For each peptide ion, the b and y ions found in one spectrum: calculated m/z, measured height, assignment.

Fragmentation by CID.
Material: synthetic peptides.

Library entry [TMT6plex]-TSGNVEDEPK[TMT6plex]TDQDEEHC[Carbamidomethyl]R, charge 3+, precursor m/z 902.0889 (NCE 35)
301.129   1 (y4++) / 331.218   2 (b1) / 335.150   2 (y2) / 418.250   3 (b2)
423.164   1 (y6++) / 472.209   9 (y3) / 487.193   3 (y7++) / 544.707   2 (y8++)
589.314   9 (b4) / 601.251   8 (y4) / 688.383   10 (b5) / 730.294   54 (y5)
758.406   6 (b10++) / 808.930   22 (b11++) / 817.425   21 (b6) / 822.386   87 (y11++)
845.321   12 (y6) / 866.444   100 (b12++) / 886.907   88 (y12++) / 932.452   72 (b7)
944.421   13 (y13++) / 973.379   33 (y7) / 987.986   47 (b14++) / 1008.942   4 (y14++)
1052.508   18 (b15++) / 1058.476   3 (y15++) / 1061.495   36 (b8) / 1088.406   13 (y8)
1115.498   2 (y16++) / 1117.029   11 (b16++) / 1144.008   8 (y17++) / 1158.548   4 (b9)
1185.558   12 (b17++) / 1187.524   9 (y18++) / 1189.454   2 (y9) / 1265.574   23 (b18++)
1515.806   3 (b10) / 1546.712   2 (y10) / 1643.765   4 (y11)

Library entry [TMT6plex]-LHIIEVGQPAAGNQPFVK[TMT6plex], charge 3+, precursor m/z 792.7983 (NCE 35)
297.202   1 (b3++) / 343.254   1 (b1) / 353.744   2 (b4++) / 360.236   3 (y4++)
376.276   14 (y1) / 418.266   12 (b5++) / 424.266   1 (y5++) / 467.800   8 (b6++)
475.344   5 (y2) / 480.313   3 (b2) / 481.287   2 (y6++) / 496.311   3 (b7++)
545.316   4 (y8++) / 560.340   33 (b8++) / 593.397   4 (b3) / 608.866   4 (b9++)
622.413   4 (y3) / 629.361   36 (y10++) / 644.385   12 (b10++) / 679.903   21 (b11++)
693.391   3 (y11++) / 706.481   7 (b4) / 708.414   8 (b12++) / 719.465   80 (y4)
721.901   5 (y12++) / 765.435   19 (b13++) / 771.435   9 (y13++) / 829.465   100 (b14++)
835.524   9 (b5) / 847.524   6 (y5) / 877.991   3 (b15++) / 892.499   1 (y15++)
934.592   11 (b6) / 951.525   6 (b16++) / 961.567   6 (y6) / 991.614   5 (b7)
1001.060   22 (b17++) / 1017.570   2 (y17++) / 1018.588   17 (y7) / 1089.625   6 (y8)
1119.672   39 (b8) / 1160.662   2 (y9) / 1257.715   9 (y10) / 1287.762   3 (b10)
1358.799   2 (b11) / 1415.821   1 (b12) / 1529.864   1 (b13) / 1657.922   1 (b14)

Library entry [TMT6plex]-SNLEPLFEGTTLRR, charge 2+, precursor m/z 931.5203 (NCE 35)
317.202   3 (b1) / 431.245   5 (b2) / 544.329   14 (b3) / 545.352   3 (y4)
546.812   2 (y9++) / 595.338   6 (y10++) / 646.399   3 (y5) / 659.859   3 (y11++)
673.372   100 (b4) / 703.421   35 (y6) / 716.401   11 (y12++) / 770.425   2 (b5)
773.423   4 (y13++) / 832.464   5 (y7) / 844.464   61 (b13++) / 883.509   13 (b6)
979.532   1 (y8) / 1030.577   8 (b7) / 1159.620   51 (b8) / 1189.669   53 (y10)
1317.689   3 (b10) / 1318.711   4 (y11) / 1418.736   2 (b11) / 1431.795   4 (y12)
1531.821   2 (b12) / 1687.922   62 (b13)

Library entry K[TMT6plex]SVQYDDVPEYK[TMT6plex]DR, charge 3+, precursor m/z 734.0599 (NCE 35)
290.146   1 (y2) / 405.737   11 (y4++) / 418.247   2 (b5++) / 445.297   7 (b2)
470.258   4 (y5++) / 475.761   2 (b6++) / 518.785   41 (y6++) / 533.274   2 (b7++)
544.366   9 (b3) / 568.319   100 (y7++) / 582.809   1 (b8++) / 625.833   51 (y8++)
631.335   2 (b9++) / 647.404   7 (y3) / 672.424   19 (b4) / 683.346   4 (y9++)
695.856   3 (b10++) / 764.878   2 (y10++) / 810.467   4 (y4) / 828.907   2 (y11++)
835.488   4 (b5) / 878.441   4 (y12++) / 921.957   2 (y13++) / 939.510   3 (y5)
950.514   33 (b6) / 956.017   2 (b12++) / 1013.530   80 (b13++) / 1036.562   32 (y6)
1065.541   78 (b7) / 1135.631   4 (y7) / 1164.610   14 (b8) / 1250.658   3 (y8)
1365.685   2 (y9) / 1390.705   3 (b10)

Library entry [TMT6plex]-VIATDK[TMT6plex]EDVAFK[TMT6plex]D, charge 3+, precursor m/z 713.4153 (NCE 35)
329.239   11 (b1) / 442.323   7 (b2) / 491.303   5 (y2) / 513.360   6 (b3)
543.850   5 (b6++) / 608.371   11 (b7++) / 614.407   4 (b4) / 638.371   11 (y3)
665.885   100 (b8++) / 705.406   40 (y8++) / 715.419   1 (b9++) / 729.434   27 (b5)
750.937   11 (b10++) / 762.919   3 (y9++) / 808.477   41 (y5) / 813.443   8 (y10++)
824.472   6 (b11++) / 848.962   18 (y11++) / 905.504   32 (y12++) / 923.504   7 (y6)
1003.100   2 (b12++) / 1052.546   2 (y7) / 1330.762   1 (b8)

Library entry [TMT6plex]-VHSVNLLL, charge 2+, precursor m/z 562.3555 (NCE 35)
245.186   1 (y2) / 383.724   24 (b5++) / 440.266   100 (b6++) / 466.298   1 (b2)
496.808   43 (b7++) / 553.330   5 (b3) / 652.398   4 (b4) / 766.441   2 (b5)
879.525   4 (b6)

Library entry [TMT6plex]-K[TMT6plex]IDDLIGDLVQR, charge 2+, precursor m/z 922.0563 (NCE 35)
303.178   2 (y2) / 402.246   3 (y3) / 514.790   2 (y9++) / 515.330   100 (y4)
587.428   25 (b1) / 607.381   2 (b7++) / 628.846   1 (y11++) / 630.357   4 (y5)
664.895   33 (b8++) / 687.378   11 (y6) / 700.512   9 (b2) / 721.437   19 (b9++)
770.971   8 (b10++) / 800.462   7 (y7) / 815.539   87 (b3) / 835.000   12 (b11++)
930.566   82 (b4) / 1028.573   71 (y9) / 1043.650   10 (b5) / 1143.600   13 (y10)
1156.734   16 (b6) / 1213.756   4 (b7) / 1256.684   21 (y11) / 1328.783   90 (b8)
1441.867   6 (b9) / 1540.935   7 (b10) / 1668.994   13 (b11)

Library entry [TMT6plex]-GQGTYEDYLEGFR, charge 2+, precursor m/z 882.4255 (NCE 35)
287.192   3 (b1) / 379.209   18 (y3) / 415.250   6 (b2) / 472.272   4 (b3)
508.251   2 (y4) / 573.319   7 (b4) / 621.336   3 (y5) / 736.383   6 (b5)
784.399   100 (y6) / 865.425   16 (b6) / 899.426   10 (y7) / 980.452   95 (b7)
1028.468   5 (y8) / 1143.516   12 (b8) / 1191.532   5 (y9) / 1256.600   11 (b9)
1292.579   4 (y10) / 1349.601   10 (y11) / 1385.642   25 (b10) / 1442.664   5 (b11)
1477.659   2 (y12) / 1589.732   7 (b12)

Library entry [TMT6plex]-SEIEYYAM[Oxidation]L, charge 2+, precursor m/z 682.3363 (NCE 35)
279.137   38 (y2) / 350.174   33 (y3) / 513.238   33 (y4) / 559.329   19 (b3)
688.371   24 (b4) / 805.344   10 (y6) / 851.435   76 (b5) / 1014.498   86 (b6)
1085.535   100 (b7) / 1232.571   5 (b8)

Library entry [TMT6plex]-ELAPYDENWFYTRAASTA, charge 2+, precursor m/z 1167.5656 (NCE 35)
359.213   24 (b1) / 472.297   53 (b2) / 543.334   87 (b3) / 576.310   5 (y6)
640.387   3 (b4) / 677.358   10 (y7) / 803.450   8 (b5) / 840.421   17 (y8)
896.402   4 (y15++) / 918.477   100 (b6) / 931.921   1 (y16++) / 987.489   23 (y9)
988.463   11 (y17++) / 1047.520   15 (b7) / 1072.518   2 (b16++) / 1123.042   1 (b17++)
1173.569   8 (y10) / 1287.612   21 (y11) / 1347.642   13 (b9) / 1416.654   93 (y12)
1494.710   11 (b10) / 1531.681   12 (y13) / 1657.774   6 (b11) / 1694.745   5 (y14)
1758.821   3 (b12) / 1791.797   100 (y15) / 1862.834   20 (y16) / 1975.918   13 (y17)

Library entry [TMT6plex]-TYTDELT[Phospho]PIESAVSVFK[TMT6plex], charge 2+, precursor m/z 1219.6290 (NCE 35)
376.276   21 (y1) / 494.281   3 (b2) / 523.344   12 (y2) / 604.858   4 (y9++)
622.413   7 (y3) / 653.384   2 (y10++) / 709.445   13 (y4) / 710.356   36 (b4)
743.891   7 (y11++) / 800.433   6 (y12++) / 808.513   8 (y5) / 839.398   19 (b5)
864.955   6 (y13++) / 879.550   11 (y6) / 922.468   2 (y14++) / 952.482   18 (b6)
966.582   23 (y7) / 1054.524   20 (y16++) / 1095.625   16 (y8) / 1133.496   18 (b7)
1208.709   1 (y9) / 1230.549   3 (b8) / 1305.762   100 (y10) / 1343.633   2 (b9)
1472.676   3 (b10) / 1486.776   2 (y11) / 1599.860   2 (y12) / 1630.745   16 (b12)
1728.902   4 (y13) / 1729.813   4 (b13) / 1816.845   2 (b14) / 1843.929   2 (y14)
1915.914   1 (b15)

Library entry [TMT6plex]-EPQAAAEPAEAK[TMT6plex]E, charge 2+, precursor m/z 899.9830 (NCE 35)
359.213   35 (b1) / 456.266   2 (b2) / 501.769   18 (y7++) / 505.318   9 (y2)
576.355   22 (y3) / 584.324   12 (b3) / 655.361   20 (b4) / 672.354   1 (y11++)
705.398   8 (y4) / 720.880   18 (y12++) / 726.398   33 (b5) / 776.435   5 (y5)
797.435   31 (b6) / 826.456   48 (b12++) / 873.488   100 (y6) / 926.478   47 (b7)
1002.531   20 (y7) / 1073.568   23 (y8) / 1094.568   4 (b9) / 1144.605   19 (y9)
1215.642   12 (y10) / 1223.611   11 (b10) / 1294.648   7 (b11) / 1440.753   46 (y12)